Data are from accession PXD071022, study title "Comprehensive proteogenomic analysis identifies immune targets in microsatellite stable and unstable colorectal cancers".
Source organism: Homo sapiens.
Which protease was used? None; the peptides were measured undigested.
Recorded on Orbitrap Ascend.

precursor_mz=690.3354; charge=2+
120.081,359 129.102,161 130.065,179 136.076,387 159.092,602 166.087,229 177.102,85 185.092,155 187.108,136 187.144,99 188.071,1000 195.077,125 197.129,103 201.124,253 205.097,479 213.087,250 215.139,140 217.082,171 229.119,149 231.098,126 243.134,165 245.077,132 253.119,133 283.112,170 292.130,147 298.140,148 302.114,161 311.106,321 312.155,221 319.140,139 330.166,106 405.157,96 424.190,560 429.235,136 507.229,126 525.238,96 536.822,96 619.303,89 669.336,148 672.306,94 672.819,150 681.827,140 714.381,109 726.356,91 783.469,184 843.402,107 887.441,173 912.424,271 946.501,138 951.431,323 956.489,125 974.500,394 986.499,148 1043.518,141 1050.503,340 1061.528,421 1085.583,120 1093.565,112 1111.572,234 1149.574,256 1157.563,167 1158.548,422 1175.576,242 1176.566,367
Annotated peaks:
- Imm-W, 159.092
- y1, 205.097
- b2-H2O, 213.087
- b2, 231.098
- y2-NH3, 302.114
- b3-H2O, 312.155
- y2, 319.140
- b3, 330.166
- b4, 429.235
- parent-NH3++, 681.827
- b6, 714.381
- b7-H2O, 843.402
- y7-CH4SO, 887.441
- a8, 946.501
- y7, 951.431
- b8-H2O, 956.489
- b8, 974.500
- b9-H2O, 1043.518
- y8, 1050.503
- b9, 1061.528
- b10-CH4SO, 1111.572
- y9, 1149.574
- b10-H2O, 1157.563
- b10-NH3, 1158.548
- b10, 1175.576
Candidate sequences:
  ETVVERM(+15.99)LSNW (99%)
Mods: oxidation on M7
Elemental formula: C59H94N16O20S
Calculated mass: 1378.6551 Da
Mass error: +0.8 ppm
Matched intensity: 44%
Protein's organism: Homo sapiens
Neutral mass: 1378.656 Da
Order not fixed by the main ion series: E1-T2, E5-R6, M7-L8